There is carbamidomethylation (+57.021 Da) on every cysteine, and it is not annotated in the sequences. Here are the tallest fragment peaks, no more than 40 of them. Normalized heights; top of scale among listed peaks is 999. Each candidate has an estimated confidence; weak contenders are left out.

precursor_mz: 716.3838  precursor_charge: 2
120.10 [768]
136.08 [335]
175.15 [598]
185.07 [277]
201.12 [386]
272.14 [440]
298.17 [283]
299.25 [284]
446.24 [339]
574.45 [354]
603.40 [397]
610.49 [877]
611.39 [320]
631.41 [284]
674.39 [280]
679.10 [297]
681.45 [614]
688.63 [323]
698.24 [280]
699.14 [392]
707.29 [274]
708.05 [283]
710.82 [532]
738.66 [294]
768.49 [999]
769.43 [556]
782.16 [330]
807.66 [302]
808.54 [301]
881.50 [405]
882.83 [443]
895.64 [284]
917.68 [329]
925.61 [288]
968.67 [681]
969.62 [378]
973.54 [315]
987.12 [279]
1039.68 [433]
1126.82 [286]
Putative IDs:
#1 SAFSASLSAPAGLPR (prob. 99%)
Mods: none; Elemental formula: C63H102N18O20; Monoisotopic mass: 1430.7518 Da; Precursor mass error: +0.9 ppm; Share of listed intensity explained: 49%; Bonds covered: 9 of 14; From protein: Pentatricopeptide repeat domain-containing protein (TGME49_263980, S8F543)
Assignments: [(768.49, "y(8)"), (610.49, "y(6)"), (120.10, "Imm-F"), (968.67, "y(10)"), (681.45, "y(7)"), (175.15, "y(1)"), (769.43, "y(8) iso1"), (272.14, "y(2)"), (1039.68, "y(11)"), (881.50, "y(9)"), (969.62, "y(10) iso1"), (446.24, "b(5)-18"), (611.39, "y(6) iso1"), (1126.82, "y(12)"), (707.29, "p-18^2")]

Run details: Organism of origin: Toxoplasma gondii. The proteins underwent trypsin digestion. Data were collected on Orbitrap Eclipse. Fragment m/z values are accurate only to about 0.5.